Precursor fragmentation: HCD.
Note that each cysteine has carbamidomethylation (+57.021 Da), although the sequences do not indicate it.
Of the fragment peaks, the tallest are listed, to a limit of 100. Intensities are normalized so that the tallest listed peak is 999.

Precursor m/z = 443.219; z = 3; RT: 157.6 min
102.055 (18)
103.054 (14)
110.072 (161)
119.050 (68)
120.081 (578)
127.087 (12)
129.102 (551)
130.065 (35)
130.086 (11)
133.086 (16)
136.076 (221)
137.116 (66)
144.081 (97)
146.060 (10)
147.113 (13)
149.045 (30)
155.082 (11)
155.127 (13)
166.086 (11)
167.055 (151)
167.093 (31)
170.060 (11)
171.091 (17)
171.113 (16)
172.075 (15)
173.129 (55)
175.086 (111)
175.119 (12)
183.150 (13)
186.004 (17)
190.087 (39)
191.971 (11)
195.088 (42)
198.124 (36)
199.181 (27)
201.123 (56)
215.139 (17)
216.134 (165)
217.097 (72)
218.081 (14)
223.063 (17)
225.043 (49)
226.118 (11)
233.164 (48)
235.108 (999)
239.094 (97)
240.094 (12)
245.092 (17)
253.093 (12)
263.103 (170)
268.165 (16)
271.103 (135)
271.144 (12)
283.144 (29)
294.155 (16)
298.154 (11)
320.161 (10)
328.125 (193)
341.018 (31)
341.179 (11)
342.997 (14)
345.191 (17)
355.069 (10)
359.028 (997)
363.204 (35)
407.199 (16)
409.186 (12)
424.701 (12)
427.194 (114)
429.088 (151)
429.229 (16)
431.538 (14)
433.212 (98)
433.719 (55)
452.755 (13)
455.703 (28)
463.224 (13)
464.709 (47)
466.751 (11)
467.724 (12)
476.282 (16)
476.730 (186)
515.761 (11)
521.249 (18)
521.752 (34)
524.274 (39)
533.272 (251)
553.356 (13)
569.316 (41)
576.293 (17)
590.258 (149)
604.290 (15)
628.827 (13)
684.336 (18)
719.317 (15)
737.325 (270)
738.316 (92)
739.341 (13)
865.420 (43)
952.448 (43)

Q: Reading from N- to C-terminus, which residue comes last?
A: D = aspartate.

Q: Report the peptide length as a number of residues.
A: It has 11 residues.

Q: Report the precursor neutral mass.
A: (m/z − 1.00728) × 3 = 1326.635 Da.

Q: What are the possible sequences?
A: DFLSKFYVGHD (99%)

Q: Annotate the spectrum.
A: 271.103 -> y2; 328.125 -> y3; 427.194 -> y4; 590.258 -> y5; 737.325 -> y6; 865.420 -> y7; 433.212 -> y7²⁺; 952.448 -> y8; 476.730 -> y8²⁺; 533.272 -> y9²⁺; 263.103 -> b2; 463.224 -> b4; 253.093 -> y2-H2O; 409.186 -> y4-H2O; 719.317 -> y6-H2O; 424.701 -> y7-NH3²⁺; 467.724 -> y8-H2O²⁺; 245.092 -> b2-H2O; 235.108 -> a2; 167.093 -> internal GH-CO; 173.129 -> internal LS-CO; 195.088 -> internal GH; 198.124 -> internal SK-H2O; 201.123 -> internal LS; 216.134 -> internal SK; 294.155 -> internal VGH; 320.161 -> internal YVG; 345.191 -> internal SKF-H2O; 363.204 -> internal SKF; 110.072 -> immonium H; 120.081 -> immonium F; 136.076 -> immonium Y